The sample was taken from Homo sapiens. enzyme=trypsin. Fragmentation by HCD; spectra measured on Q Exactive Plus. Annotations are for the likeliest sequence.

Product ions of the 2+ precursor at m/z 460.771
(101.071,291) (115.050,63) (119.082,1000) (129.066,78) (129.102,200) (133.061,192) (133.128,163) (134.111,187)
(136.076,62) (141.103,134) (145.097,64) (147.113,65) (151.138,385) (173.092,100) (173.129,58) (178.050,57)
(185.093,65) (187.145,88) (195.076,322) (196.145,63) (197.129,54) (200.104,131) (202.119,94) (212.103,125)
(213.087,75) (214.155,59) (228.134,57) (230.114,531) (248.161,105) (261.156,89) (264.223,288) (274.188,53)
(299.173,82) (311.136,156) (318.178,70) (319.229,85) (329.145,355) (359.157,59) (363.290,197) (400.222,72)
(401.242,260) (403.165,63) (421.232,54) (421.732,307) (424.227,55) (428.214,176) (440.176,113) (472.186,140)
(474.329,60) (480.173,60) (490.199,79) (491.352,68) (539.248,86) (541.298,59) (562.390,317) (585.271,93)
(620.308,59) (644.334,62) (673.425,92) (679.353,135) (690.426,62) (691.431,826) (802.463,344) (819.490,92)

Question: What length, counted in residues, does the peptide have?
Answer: A total of 8 residues.

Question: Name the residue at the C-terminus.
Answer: K, that is, lysine.

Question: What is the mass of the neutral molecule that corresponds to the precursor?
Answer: Using (m/z − 1.00728) × 2, the mass is 919.527 Da.

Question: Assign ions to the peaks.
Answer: 151.138: y(1)+ | 264.223: y(2)+ | 363.290: y(3)+ | 491.352: y(4)+ | 562.390: y(5)+ | 691.431: y(6)+ | 819.490: y(7)+ | 230.114: b(2)+ | 359.157: b(3)+ | 133.128: y(1)-H2O+ | 134.111: y(1)-NH3+ | 474.329: y(4)-NH3+ | 673.425: y(6)-H2O+ | 802.463: y(7)-NH3+ | 401.242: y(7)-H2O++ | 212.103: b(2)-H2O+ | 213.087: b(2)-NH3+ | 202.119: a(2)+ | 299.173: internal AQV | 311.136: internal QEA-H2O | 329.145: internal QEA | 428.214: internal EAQV | 101.071: imm(Q)

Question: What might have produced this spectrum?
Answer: TQEAQVLK[Label:2H(4)]
Match probability: 0.99
Other candidates: none